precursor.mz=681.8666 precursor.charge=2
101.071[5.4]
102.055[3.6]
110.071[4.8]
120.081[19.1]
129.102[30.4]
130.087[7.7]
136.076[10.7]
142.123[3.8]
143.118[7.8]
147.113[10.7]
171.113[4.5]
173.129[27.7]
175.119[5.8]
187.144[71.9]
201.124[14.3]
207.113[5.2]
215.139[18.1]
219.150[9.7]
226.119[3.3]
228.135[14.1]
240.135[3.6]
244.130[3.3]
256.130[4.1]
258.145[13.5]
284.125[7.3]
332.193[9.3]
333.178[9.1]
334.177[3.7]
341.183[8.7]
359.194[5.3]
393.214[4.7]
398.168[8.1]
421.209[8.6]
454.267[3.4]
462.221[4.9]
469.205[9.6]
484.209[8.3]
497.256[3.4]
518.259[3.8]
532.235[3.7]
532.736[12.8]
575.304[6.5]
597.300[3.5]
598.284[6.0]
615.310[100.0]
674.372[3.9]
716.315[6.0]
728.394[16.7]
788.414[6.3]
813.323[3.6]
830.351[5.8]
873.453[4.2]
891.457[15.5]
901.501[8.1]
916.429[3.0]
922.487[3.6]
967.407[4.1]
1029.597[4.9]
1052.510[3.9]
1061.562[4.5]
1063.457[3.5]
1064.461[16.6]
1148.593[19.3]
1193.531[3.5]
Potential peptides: not identified
Observed mass: 1361.719 Da

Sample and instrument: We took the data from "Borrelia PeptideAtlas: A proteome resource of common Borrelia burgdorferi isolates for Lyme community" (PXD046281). organism=Borreliella burgdorferi. Experimental condition: run type: fraction series; strain: B31-5A4; extract: total proteome, high pH reversed-phase fractionation; fraction: fraction 9.